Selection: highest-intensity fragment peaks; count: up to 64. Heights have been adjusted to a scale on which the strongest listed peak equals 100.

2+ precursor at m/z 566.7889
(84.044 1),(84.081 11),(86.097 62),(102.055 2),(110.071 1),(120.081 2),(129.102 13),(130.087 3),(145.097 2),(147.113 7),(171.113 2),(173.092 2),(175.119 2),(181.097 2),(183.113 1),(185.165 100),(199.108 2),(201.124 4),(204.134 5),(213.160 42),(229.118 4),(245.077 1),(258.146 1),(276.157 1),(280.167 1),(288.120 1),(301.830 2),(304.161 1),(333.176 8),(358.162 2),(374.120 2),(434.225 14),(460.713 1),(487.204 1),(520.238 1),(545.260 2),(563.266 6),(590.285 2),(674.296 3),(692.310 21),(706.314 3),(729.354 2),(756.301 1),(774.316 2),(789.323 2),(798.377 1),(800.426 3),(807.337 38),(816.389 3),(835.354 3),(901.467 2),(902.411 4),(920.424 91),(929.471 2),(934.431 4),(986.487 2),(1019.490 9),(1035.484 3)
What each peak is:
imm(E-H2O) 84.044
imm(K-NH3) 84.081
imm(L/I) 86.097
imm(E) 102.055
y1-H2O 129.102
y1-NH3 130.087
y1 147.113
a2 185.165
int(LD-CO) 201.124
b2 213.160
int(LD) 229.118
int(DE) 245.077
y2-H2O 258.146
y2 276.157
int(ETG) 288.120
y3 333.176
int(LDE) 358.162
int(DEE) 374.120
y4 434.225
y8++ 460.713
int(LDEE) 487.204
y5-H2O 545.260
y5 563.266
y6-H2O 674.296
y6 692.310
y7-H2O 789.323
y7 807.337
y8-H2O 902.411
y8 920.424
y9 1019.490
Peptide: LVLDEETGEK - secure
PTMs: none; Molecular formula: C48H81N11O20; Calculated mass: 1131.5659 Da; Error: -2.4 ppm; Intensity explained: 88%; Cleavages seen: 9 of 9; Neutral mass: 1131.563 Da; Order not fixed by the main ion series: none

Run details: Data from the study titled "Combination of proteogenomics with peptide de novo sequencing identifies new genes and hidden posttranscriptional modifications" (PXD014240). The sample was sourced from Sordaria macrospora. Experimental condition: strain: R19027 (wild type); genotype: wild type; genome: PRJNA391581; material: mycelium; time: 7 days; medium: BMM liquid medium; method: trypsin digestion, pH 8. Proteins were proteolysed with trypsin.